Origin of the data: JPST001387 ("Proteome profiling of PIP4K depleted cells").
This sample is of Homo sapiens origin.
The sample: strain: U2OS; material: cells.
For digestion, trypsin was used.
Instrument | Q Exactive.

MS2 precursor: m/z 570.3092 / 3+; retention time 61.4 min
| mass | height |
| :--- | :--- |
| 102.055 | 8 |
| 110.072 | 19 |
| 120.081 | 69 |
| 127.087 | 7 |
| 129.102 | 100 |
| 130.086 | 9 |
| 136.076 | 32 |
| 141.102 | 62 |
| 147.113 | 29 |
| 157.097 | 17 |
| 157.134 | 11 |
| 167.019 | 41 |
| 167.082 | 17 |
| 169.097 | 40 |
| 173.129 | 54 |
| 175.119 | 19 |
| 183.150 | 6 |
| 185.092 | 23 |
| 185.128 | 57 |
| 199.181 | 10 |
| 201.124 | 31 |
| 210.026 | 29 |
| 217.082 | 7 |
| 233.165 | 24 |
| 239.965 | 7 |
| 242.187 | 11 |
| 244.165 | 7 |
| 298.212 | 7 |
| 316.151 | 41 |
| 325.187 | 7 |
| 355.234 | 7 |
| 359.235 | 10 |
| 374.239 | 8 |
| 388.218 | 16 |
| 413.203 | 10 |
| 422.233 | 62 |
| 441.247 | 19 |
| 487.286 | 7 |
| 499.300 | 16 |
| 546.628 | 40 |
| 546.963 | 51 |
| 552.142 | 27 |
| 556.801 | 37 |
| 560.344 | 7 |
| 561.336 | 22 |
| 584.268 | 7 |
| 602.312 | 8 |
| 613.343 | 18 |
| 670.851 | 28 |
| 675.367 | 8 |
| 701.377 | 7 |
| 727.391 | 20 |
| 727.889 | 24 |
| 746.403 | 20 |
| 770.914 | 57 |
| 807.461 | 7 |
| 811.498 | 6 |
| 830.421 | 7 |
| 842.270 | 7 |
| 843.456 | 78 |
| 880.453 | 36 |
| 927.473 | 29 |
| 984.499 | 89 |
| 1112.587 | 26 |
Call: APSLDIKGPEVDVSGPK, probability 99%
Precursor error: +0.9 ppm | Protein: Neuroblast differentiation-associated protein AHNAK (AHNAK, Q09666) | Taxon: Homo sapiens | Stretches of unproven order: S14-G15
What each peak is: 102.055 [imm E], 129.102 [y1-H2O], 130.086 [y1-NH3], 141.102 [a2], 147.113 [y1], 169.097 [b2], 244.165 [y2], 316.151 [int. SLD], 388.218 [y4], 413.203 [int. PSLD], 487.286 [y5], 546.628 [y16+++], 546.963 [y16+++ M+1], 556.801 [y11++], 602.312 [y6], 613.343 [y12++], 670.851 [y13++], 701.377 [y7], 727.391 [y14++], 727.889 [y14++ M+1], 770.914 [y15++], 830.421 [y8], 927.473 [y9], 984.499 [y10], 1112.587 [y11]